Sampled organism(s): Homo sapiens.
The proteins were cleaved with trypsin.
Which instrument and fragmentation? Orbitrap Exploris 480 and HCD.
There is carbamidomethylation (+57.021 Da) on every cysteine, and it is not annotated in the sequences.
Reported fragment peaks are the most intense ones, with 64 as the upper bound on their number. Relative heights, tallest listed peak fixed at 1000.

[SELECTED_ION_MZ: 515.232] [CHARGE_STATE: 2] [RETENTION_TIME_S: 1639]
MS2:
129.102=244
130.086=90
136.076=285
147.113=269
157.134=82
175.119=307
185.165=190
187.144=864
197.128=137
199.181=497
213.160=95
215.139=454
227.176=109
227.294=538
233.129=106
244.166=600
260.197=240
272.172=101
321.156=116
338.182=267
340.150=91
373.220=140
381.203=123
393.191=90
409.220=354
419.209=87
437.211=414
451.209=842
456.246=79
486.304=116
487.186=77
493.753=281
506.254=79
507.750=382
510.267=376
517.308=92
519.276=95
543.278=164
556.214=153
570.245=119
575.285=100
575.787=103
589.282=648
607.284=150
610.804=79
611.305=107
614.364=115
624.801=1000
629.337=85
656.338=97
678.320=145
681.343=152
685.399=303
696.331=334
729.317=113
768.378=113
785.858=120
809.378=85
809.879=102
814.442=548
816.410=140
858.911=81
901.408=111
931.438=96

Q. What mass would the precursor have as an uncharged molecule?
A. 1028.449 Da, the result of (m/z minus 1.00728) times 2.

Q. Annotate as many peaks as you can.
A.
  147.113 y1
  244.166 y2
  456.246 y4
  543.278 y5
  340.150 b3
  487.186 b4
  129.102 y1-H2O
  130.086 y1-NH3
  197.128 a2

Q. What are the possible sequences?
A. {"[-17.0265]-QLDM[+15.9949]SPDPK": "secure, 99%"}
Likely interfering peptide: RHEM[+15.9949]PPHIYAIADTAYR/4 at m/z 515.01, with y1 175.119, y2 338.182, y3 409.220, y4 510.267, b4 570.245, y6 696.331, b7 901.408